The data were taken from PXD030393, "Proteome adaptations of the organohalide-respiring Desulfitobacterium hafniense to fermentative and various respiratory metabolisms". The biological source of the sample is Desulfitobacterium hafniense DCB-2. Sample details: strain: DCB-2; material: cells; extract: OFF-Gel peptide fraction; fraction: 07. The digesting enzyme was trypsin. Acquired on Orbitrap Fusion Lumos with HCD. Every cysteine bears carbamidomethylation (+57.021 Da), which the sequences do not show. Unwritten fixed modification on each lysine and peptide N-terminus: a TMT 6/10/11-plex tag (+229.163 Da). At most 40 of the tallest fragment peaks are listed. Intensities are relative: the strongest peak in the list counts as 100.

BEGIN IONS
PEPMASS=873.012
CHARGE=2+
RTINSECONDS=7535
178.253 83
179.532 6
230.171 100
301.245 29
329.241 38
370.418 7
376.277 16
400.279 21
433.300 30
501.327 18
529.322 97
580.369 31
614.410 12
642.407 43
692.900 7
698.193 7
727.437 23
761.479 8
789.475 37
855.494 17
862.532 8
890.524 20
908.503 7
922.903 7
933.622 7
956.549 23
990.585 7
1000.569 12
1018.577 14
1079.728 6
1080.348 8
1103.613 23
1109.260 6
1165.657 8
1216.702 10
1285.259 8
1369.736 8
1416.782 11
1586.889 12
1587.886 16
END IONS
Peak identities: 230.171 (whole tag), 301.245 (a1), 329.241 (b1), 376.277 (y1), 400.279 (b2), 433.300 (y2), 501.327 (a3), 529.322 (b3), 580.369 (y3), 614.410 (a4), 642.407 (b4), 727.437 (y4), 761.479 (a5), 789.475 (b5), 855.494 (y5), 862.532 (a6), 890.524 (b6), 956.549 (y6), 990.585 (a7), 1000.569 (b7-H2O), 1018.577 (b7), 1103.613 (y7), 1165.657 (b8), 1216.702 (y8), 1369.736 (b10), 1416.782 (y10)
First choice: VAEIFTQFFGK
Match probability: 99%
Modifications: only the fixed ones; Elemental formula: C79[13C]8H131N15[15N]2O20; Calculated mass: 1743.9965 Da; Explained intensity: 78%; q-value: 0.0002; Organism: Desulfitobacterium hafniense; Observed mass: 1744.009 Da; Order taken from the database: none